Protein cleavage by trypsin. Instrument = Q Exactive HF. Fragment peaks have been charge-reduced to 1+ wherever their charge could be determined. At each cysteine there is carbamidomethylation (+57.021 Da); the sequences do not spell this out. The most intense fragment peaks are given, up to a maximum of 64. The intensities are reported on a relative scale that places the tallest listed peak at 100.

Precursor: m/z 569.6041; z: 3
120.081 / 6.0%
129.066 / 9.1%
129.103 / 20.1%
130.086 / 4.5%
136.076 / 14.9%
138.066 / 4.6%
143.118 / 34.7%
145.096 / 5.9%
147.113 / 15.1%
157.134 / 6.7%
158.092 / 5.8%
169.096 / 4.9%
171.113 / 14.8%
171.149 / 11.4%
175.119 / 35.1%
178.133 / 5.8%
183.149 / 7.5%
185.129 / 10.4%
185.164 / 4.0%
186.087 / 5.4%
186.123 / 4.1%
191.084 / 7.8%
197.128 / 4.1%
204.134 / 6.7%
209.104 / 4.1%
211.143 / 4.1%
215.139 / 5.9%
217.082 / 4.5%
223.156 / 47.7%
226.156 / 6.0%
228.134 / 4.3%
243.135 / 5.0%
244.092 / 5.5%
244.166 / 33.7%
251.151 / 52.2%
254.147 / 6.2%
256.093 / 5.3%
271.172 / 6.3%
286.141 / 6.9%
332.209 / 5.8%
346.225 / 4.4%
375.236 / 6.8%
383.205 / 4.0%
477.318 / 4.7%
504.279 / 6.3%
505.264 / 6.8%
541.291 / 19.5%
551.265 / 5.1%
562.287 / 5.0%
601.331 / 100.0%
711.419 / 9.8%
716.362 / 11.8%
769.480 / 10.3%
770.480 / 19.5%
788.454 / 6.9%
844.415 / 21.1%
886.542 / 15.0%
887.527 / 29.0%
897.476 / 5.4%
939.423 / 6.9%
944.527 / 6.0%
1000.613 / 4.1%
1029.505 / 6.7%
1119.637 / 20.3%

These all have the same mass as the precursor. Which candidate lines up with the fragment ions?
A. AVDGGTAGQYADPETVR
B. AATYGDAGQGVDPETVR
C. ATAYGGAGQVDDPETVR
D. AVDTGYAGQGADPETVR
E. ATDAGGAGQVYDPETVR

D.

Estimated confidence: 99%
Fragment annotation: 601.33 is y5 | 175.12 is y1 | 143.12 is a2 | 844.42 is y8 | 136.08 is Y immonium | 171.11 is b2 | 716.36 is y6 | 286.14 is b3 | 375.24 is y3 | 1029.51 is y10 | 504.28 is y4 | 158.09 is y1-NH3 | 244.09 is internal GAD